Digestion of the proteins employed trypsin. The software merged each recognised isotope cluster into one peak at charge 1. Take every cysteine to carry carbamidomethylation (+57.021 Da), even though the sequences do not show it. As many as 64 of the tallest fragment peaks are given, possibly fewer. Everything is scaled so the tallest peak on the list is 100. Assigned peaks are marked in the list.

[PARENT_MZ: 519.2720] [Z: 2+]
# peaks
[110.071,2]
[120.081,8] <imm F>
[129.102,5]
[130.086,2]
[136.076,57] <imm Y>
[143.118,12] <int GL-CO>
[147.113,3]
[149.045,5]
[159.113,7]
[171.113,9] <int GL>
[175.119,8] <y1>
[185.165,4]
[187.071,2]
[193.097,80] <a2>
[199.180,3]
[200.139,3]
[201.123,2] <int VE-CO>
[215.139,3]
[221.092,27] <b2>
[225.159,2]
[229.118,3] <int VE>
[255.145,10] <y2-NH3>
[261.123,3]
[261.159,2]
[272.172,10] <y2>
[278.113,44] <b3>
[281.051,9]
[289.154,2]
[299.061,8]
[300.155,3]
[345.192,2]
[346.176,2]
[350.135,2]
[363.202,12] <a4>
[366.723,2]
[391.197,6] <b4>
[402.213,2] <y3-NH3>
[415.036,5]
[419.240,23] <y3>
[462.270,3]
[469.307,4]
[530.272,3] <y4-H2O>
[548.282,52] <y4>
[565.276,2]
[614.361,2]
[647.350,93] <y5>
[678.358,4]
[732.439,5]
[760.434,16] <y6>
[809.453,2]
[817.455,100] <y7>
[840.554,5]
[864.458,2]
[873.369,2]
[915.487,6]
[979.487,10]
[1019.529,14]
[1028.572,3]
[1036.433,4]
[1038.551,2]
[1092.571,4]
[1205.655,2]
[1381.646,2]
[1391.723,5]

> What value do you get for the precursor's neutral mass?
Using (m/z − 1.00728) × 2, the mass is 1036.529 Da.

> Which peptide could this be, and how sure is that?
GYGLVEFPR
Confidence in the match: confident, 99%
Close rivals: n/a

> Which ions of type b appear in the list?
b2, b3 and b4.

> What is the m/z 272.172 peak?
Ion: y2. m/z: 272.172. Corresponds to the last 2 residues (PR), charge 1+.